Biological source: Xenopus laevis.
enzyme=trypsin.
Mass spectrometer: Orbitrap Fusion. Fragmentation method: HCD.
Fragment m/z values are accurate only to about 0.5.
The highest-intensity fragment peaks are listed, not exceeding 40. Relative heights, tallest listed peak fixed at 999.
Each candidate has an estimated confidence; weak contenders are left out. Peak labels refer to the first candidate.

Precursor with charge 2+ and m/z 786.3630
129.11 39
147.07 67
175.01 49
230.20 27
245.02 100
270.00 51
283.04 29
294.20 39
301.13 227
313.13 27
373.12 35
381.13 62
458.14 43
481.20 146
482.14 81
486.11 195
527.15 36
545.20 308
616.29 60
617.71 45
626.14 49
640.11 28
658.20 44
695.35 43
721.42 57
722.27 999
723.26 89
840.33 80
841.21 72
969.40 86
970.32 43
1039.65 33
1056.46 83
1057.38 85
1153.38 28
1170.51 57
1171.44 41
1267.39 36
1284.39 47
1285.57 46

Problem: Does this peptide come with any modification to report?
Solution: No, there is none to report.

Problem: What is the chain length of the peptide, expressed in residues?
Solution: It contains 14 residues.

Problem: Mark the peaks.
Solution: 294.20 = y(2) +FK; 381.13 = y(3) +S; 840.33 = y(7); 969.40 = y(8) +E; 1056.46 = y(9) +S; 1170.51 = y(10) +N; 1284.39 = y(11) +N; 175.01 = b(2) +SS; 129.11 = y(1)-H2O; 721.42 = y(6)-H2O; 722.27 = y(6)-NH3; 1153.38 = y(10)-NH3; 1267.39 = y(11)-NH3; 270.00 = b(3)-H2O; 723.26 = y(6)-NH3 isotope; 970.32 = y(8) isotope; 1171.44 = y(10) isotope; 1285.57 = y(11) isotope

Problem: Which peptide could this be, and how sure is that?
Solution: SSLNNSETQETSFK - 99%

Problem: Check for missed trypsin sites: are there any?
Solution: Zero.

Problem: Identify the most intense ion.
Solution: m/z 722.27 represents y(6)-NH3, namely the last 6 residues (QETSFK), charge 1+ after loss of ammonia.